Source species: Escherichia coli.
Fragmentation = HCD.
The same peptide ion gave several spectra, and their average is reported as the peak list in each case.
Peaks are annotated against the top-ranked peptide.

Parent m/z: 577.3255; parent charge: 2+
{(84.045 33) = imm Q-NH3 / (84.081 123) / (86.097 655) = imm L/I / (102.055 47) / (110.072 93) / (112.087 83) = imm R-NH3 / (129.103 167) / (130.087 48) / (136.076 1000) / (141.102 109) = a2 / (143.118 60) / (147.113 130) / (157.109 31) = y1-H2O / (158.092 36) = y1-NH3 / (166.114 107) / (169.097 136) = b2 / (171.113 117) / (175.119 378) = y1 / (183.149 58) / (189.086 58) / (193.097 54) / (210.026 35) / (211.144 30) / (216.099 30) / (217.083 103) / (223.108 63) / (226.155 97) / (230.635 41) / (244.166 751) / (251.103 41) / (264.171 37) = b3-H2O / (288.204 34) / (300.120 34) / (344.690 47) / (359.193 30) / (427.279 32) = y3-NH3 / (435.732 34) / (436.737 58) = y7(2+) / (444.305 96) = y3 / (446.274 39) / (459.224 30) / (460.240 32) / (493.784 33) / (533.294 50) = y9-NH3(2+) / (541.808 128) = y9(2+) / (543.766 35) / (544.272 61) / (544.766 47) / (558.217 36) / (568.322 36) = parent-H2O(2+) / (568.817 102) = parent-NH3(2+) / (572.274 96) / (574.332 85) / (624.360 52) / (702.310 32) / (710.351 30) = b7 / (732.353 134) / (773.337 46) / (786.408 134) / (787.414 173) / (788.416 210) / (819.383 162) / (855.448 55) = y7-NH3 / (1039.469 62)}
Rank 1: APLNQADLRR - firm
Formula: C48H84N18O15; Calculated mass: 1152.6364 Da; Share of listed intensity explained: 30%; Backbone bonds with an ion: 5 of 9; Stretches of unproven order: N4-D7, L8-R9